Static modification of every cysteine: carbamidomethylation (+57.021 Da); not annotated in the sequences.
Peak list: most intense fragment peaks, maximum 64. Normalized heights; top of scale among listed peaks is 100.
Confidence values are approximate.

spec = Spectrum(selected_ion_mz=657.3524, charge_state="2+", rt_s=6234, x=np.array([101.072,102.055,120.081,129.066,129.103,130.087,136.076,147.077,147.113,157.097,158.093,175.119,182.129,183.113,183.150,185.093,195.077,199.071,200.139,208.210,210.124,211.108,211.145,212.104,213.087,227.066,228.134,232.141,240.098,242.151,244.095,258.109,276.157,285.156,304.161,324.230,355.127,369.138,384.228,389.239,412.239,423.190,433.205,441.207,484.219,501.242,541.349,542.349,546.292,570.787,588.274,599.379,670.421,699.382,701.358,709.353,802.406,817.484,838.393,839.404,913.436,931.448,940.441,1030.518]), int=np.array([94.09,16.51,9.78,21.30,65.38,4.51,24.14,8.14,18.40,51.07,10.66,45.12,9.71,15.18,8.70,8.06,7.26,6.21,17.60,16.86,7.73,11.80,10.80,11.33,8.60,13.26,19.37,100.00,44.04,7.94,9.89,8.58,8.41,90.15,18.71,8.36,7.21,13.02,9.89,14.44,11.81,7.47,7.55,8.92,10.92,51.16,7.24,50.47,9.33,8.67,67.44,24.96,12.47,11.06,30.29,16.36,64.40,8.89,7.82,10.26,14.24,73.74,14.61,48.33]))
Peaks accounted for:
147.113 y1 +K
276.157 y2 +E
389.239 y3 +L
599.379 y5 +PI
670.421 y6 +A
817.484 y7 +F
240.098 b2 +(-17.03)-QQ
369.138 b3 +E
129.103 y1-H2O
130.087 y1-NH3
212.104 a2
101.072 imm. Q
102.055 imm. E
120.081 imm. F
Likeliest peptide: (-17.03)-QQEQFAPILEK
Estimated confidence: 90%
Could also be: -
Chemical formula: C60H92N14O19
Theoretical neutral mass: 1312.6663 Da
Error: +18.2 ppm
Matched intensity: 24%
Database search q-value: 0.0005
Taxon: Felis catus
Neutral mass: 1312.690 Da
Residues whose order the peaks leave open: Q1-Q2, P7-I8
Another precursor seems to contribute: GVQVETISPGDGR (2+, m/z 657.84): b2 157.097, y1 175.119, y2 232.141, b3 285.156, b4 384.228, y5 501.242, y6 588.274, y7 701.358, y8 802.406, y9 931.448, y10 1030.518

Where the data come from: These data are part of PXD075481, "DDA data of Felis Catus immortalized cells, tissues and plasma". The sample material stems from Felis catus. Protein cleavage by trypsin. For these measurements the instrument was Q Exactive HF and fragmentation was done by HCD.